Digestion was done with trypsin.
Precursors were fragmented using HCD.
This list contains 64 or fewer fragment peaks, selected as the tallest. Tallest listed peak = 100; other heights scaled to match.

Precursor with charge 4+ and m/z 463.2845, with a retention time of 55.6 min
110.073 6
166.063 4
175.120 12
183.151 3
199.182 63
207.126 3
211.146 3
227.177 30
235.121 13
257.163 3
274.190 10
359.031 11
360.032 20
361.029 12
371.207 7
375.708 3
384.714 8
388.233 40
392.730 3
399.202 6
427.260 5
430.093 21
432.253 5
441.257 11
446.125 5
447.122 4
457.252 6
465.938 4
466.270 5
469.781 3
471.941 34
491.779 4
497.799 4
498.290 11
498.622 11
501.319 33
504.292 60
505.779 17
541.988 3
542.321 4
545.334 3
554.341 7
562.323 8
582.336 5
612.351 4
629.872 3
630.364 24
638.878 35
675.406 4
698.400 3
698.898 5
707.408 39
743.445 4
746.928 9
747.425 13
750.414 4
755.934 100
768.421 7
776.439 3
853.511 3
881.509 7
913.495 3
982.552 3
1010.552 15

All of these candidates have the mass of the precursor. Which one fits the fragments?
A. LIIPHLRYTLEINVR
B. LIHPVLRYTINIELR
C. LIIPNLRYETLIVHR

A; LIIPHLRYTLEINVR. Match counts for b and y ions: 16 for A, 3 for B and 7 for C.

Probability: 0.99
Assigned peaks: 110.073 [immonium H], 175.120 [y1], 183.151 [internal IP-CO], 199.182 [a2], 207.126 [internal PH-CO], 211.146 [internal IP], 227.177 [b2], 235.121 [internal PH], 257.163 [y2-NH3], 274.190 [y2], 371.207 [y3-NH3], 388.233 [y3], 471.941 [y11(3+)], 501.319 [y4], 504.292 [y12(3+)], 541.988 [y13(3+)], 542.321 [y13(3+)+i], 545.334 [b9-H2O(2+)], 554.341 [b9(2+)], 582.336 [y9(2+)], 612.351 [y5-H2O], 629.872 [y10-H2O(2+)], 630.364 [y5], 638.878 [y10(2+)], 675.406 [b11(2+)], 698.400 [y11-H2O(2+)], 698.898 [y11-NH3(2+)], 707.408 [y11(2+)], 743.445 [y6], 746.928 [y12-H2O(2+)], 747.425 [y12-NH3(2+)], 755.934 [y12(2+)], 768.421 [internal PHLRYT]